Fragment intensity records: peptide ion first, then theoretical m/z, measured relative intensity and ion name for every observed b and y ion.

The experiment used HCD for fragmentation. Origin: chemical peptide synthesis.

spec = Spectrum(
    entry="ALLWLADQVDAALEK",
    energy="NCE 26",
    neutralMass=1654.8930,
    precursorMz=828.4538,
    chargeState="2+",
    mz=np.array([147.113,185.128,276.155,298.213,389.239,460.277,484.292,530.269,531.314,586.812,597.376,646.341,668.413,679.851,736.393,745.409,783.440,792.935,873.468,911.499,988.495,1010.567,1059.532,1125.594,1172.616,1196.631,1267.668,1358.695,1380.752,1471.779,1509.795]),
    intensity=np.array([58,308,103,556,139,104,624,3,101,37,315,188,146,390,160,140,33,7,122,32,455,44,999,9,623,20,27,237,9,37,5]),
    ann=["y1","b2","y2","b3","y3","y4","b4","y10²⁺","y5","y11²⁺","b5","y6","b6","y12²⁺","y13²⁺","y7","b7","y14²⁺","y8","b8","y9","b9","y10","b10","y11","b11","b12","y12","b13","y13","b14"]
)

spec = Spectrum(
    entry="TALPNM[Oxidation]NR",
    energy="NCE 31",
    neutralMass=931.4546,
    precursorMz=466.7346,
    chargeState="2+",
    mz=np.array([173.092,175.119,275.624,286.176,289.162,324.150,380.692,436.197,550.240,647.293,760.377,831.414]),
    intensity=np.array([759,28,7,58,23,674,111,32,150,999,107,10]),
    ann=["b2","y1","y4²⁺","b3","y2","y5²⁺","y6²⁺","y3","y4","y5","y6","y7"]
)

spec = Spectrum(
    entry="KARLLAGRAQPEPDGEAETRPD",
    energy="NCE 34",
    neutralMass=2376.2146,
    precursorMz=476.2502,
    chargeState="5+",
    mz=np.array([134.045,200.139,231.098,344.667,355.893,387.199,388.244,431.258,463.609,469.306,488.246,501.951,520.958,533.336,581.862,599.278,617.289,646.383,688.326,752.423,780.934,817.369,845.455]),
    intensity=np.array([697,20,267,21,364,170,88,320,17,38,685,60,37,608,39,191,383,999,272,145,297,18,107]),
    ann=["y1","b2","y2","y6²⁺","b10³⁺","y3","b11³⁺","b12³⁺","b13³⁺","b9²⁺","y4","b14³⁺","b15³⁺","b10²⁺","b11²⁺","y17³⁺","y5","b12²⁺","y6","b14²⁺","b15²⁺","y7","b16²⁺"]
)

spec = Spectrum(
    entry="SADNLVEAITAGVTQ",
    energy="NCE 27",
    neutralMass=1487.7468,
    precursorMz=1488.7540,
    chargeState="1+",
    mz=np.array([147.076,248.124,274.103,347.193,388.146,404.214,475.251,501.230,576.299,600.299,689.383,729.341,760.420,800.378,889.463,913.463,988.531,1014.510,1085.547,1142.569,1241.637,1342.685]),
    intensity=np.array([10,107,10,13,20,49,76,203,234,267,200,246,131,947,108,999,34,455,337,621,429,115]),
    ann=["y1","y2","b3","y3","b4","y4","y5","b5","y6","b6","y7","b7","y8","b8","y9","b9","y10","b10","b11","b12","b13","b14"]
)

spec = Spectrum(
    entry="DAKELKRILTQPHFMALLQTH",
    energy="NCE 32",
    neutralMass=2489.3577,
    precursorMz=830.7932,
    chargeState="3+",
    mz=np.array([156.077,187.071,257.124,315.166,343.198,385.183,444.209,498.267,534.332,549.282,557.293,584.856,597.808,611.351,648.885,682.388,765.941,813.429,839.475,841.489,904.996,940.514,954.573,960.497,967.543,997.056,1024.085,1053.598,1067.657,1088.607,1097.556,1117.628,1168.151,1194.609,1296.763]),
    intensity=np.array([999,66,385,19,29,75,38,67,33,46,38,19,136,45,166,72,221,108,175,15,125,247,13,126,30,255,20,165,22,47,27,147,72,54,121]),
    ann=["y1","b2","y2","b3","b6²⁺","y3","b4","y4","b9²⁺","y9²⁺","b5","b10²⁺","y10²⁺","y5","b11²⁺","y6","b13²⁺","y7","b14²⁺","b7","b15²⁺","b16²⁺","b8","y8","y16²⁺","b17²⁺","y17²⁺","b18²⁺","b9","y18²⁺","y9","b19²⁺","b20²⁺","y10","b11"]
)

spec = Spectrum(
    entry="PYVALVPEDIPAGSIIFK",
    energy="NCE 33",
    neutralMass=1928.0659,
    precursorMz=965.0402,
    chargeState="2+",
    mz=np.array([147.113,261.123,294.181,360.192,407.265,431.229,520.349,544.313,607.381,643.381,643.853,664.403,735.440,832.493,945.577,984.504,1060.604,1097.588,1189.646,1286.699,1385.767,1498.852,1569.889]),
    intensity=np.array([21,769,65,772,66,999,43,844,41,192,16,85,13,529,126,10,31,14,16,802,122,32,32]),
    ann=["y1","b2","y2","b3","y3","b4","y4","b5","y5","b6","y12²⁺","y6","y7","y8","y9","b9","y10","b10","y11","y12","y13","y14","y15"]
)

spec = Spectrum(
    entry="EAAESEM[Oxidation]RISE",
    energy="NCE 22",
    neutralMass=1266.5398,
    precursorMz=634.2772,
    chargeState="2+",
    mz=np.array([148.060,201.087,235.092,272.124,348.177,401.167,434.197,460.693,488.199,498.719,504.278,517.235,534.237,560.751,569.756,617.241,651.313,764.277,780.356,867.388,920.378,996.430,1033.462,1067.467,1120.494,1138.505]),
    intensity=np.array([181,306,999,147,64,182,43,76,48,108,155,267,331,469,43,46,195,35,208,640,66,249,477,187,53,7]),
    ann=["y1","b2","y2","b3","y3","b4","y7²⁺","b8²⁺","b5","y8²⁺","y4","b9²⁺","y9²⁺","b10²⁺","y10²⁺","b6","y5","b7","y6","y7","b8","y8","b9","y9","b10","y10"]
)

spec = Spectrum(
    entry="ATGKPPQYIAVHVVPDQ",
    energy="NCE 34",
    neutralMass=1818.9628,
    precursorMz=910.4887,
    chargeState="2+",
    mz=np.array([147.076,173.092,230.114,262.103,358.208,359.156,422.222,455.261,458.225,478.764,489.274,514.282,563.816,632.346,680.373,681.880,694.352,731.414,731.888,793.420,843.436,864.457,956.520,977.541,1027.557,1126.625,1140.605,1263.684,1268.663,1362.753,1365.716,1461.821,1462.769]),
    intensity=np.array([225,31,8,325,64,999,21,98,191,30,16,42,12,201,25,65,83,22,49,20,39,15,34,54,53,153,12,63,7,102,42,109,187]),
    ann=["y1","b2","b3","y2","b4","y3","b8²⁺","b5","y4","b9²⁺","y9²⁺","b10²⁺","b11²⁺","b12²⁺","b7","b13²⁺","y6","b14²⁺","y13²⁺","y7","b8","y8","b9","y9","b10","b11","y10","b12","y11","b13","y12","b14","y13"]
)

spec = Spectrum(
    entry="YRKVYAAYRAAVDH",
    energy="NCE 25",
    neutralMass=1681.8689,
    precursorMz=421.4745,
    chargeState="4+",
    mz=np.array([156.077,224.637,271.104,274.171,320.172,325.167,334.677,355.703,370.172,379.521,391.217,391.221,412.544,416.209,426.740,438.575,441.209,448.267,451.728,455.242,471.598,487.246,507.276,508.272,509.940,512.246,547.335,568.778,657.359,706.893,710.398,781.436,902.448]),
    intensity=np.array([338,31,75,220,34,14,9,160,28,111,134,134,30,143,41,22,22,268,546,26,26,999,29,12,373,32,149,559,46,27,17,11,17]),
    ann=["y1","b3²⁺","y2","b4²⁺","b2","y9³⁺","y6²⁺","b5²⁺","y3","y10³⁺","b9³⁺","b6²⁺","y11³⁺","y7²⁺","b7²⁺","b11³⁺","y4","b3","y8²⁺","y12³⁺","b12³⁺","y9²⁺","y13³⁺","b8²⁺","b13³⁺","y5","b4","y10²⁺","b11²⁺","b12²⁺","b5","b6","y8"]
)

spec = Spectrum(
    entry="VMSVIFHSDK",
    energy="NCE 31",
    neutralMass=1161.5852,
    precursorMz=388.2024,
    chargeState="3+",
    mz=np.array([147.113,231.116,318.148,349.172,373.695,423.229,466.745,486.231,633.299,746.383,845.452,932.484]),
    intensity=np.array([438,144,122,350,241,112,88,459,812,999,154,215]),
    ann=["y1","b2","b3","y3","y6²⁺","y7²⁺","y8²⁺","y4","y5","y6","y7","y8"]
)

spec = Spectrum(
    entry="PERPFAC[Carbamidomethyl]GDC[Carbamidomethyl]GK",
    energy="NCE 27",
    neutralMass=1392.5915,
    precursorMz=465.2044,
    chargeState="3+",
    mz=np.array([147.113,192.106,204.134,227.103,240.100,240.632,268.610,314.166,348.626,349.685,364.165,383.204,384.144,429.700,458.211,479.192,480.257,506.205,515.724,536.213,584.255,595.740,624.250,627.325,648.777,696.244,698.362,767.281,858.393,914.349,1011.402,1030.441]),
    intensity=np.array([60,15,61,41,5,19,14,163,140,242,295,69,16,112,33,59,6,33,186,387,319,20,27,137,999,294,203,76,12,11,27,19]),
    ann=["y1","b3²⁺","y2","b2","y4²⁺","b4²⁺","y5²⁺","b5²⁺","y6²⁺","b6²⁺","y3","b3","y7²⁺","b7²⁺","b8²⁺","y4","b4","y9²⁺","b9²⁺","y5","y10²⁺","b10²⁺","b11²⁺","b5","y11²⁺","y6","b6","y7","b7","y8","y9","b9"]
)

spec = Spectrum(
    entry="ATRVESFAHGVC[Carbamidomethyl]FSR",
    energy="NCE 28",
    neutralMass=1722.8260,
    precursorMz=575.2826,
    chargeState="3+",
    mz=np.array([173.092,175.119,329.193,396.206,409.219,428.262,431.703,467.222,500.254,528.765,540.756,557.304,569.250,578.299,584.272,644.336,648.793,658.314,668.318,698.327,725.340,731.848,775.364,791.405,862.442,933.436]),
    intensity=np.array([48,140,15,16,49,13,702,128,419,404,20,46,159,136,93,84,18,74,213,38,999,29,36,178,728,24]),
    ann=["b2","y1","b3","b7²⁺","y3","b4","y7²⁺","y8²⁺","b9²⁺","b10²⁺","y9²⁺","b5","y4","b11²⁺","y10²⁺","b6","y11²⁺","b12²⁺","y5","y12²⁺","y6","b13²⁺","b14²⁺","b7","b8","y8"]
)

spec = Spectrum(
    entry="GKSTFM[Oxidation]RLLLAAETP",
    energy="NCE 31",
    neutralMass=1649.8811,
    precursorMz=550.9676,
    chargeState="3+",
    mz=np.array([116.071,186.124,217.118,273.156,469.250,525.792,582.334,617.852,653.371,717.892,768.416,937.492,1050.576,1163.661,1234.698,1434.777]),
    intensity=np.array([999,126,187,25,21,129,216,303,300,211,45,18,70,38,20,22]),
    ann=["y1","b2","y2","b3","b8²⁺","b9²⁺","b10²⁺","b11²⁺","b12²⁺","b13²⁺","b14²⁺","b8","b9","b10","b11","b13"]
)

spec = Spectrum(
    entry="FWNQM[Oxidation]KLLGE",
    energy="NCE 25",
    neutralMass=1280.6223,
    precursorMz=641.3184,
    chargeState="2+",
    mz=np.array([148.060,205.082,318.166,334.155,417.723,426.197,431.250,448.198,474.745,482.739,539.281,559.345,567.784,567.792,576.257,706.380,723.292,834.439,851.387,948.482,964.471,1077.555,1134.561,1134.576]),
    intensity=np.array([210,783,324,778,16,79,35,120,150,459,336,131,325,325,65,194,101,176,99,999,519,411,91,91]),
    ann=["y1","y2","y3","b2","y7²⁺","b6²⁺","y4","b3","y8²⁺","b7²⁺","b8²⁺","y5","y9²⁺","b9²⁺","b4","y6","b5","y7","b6","y8","b7","b8","y9","b9"]
)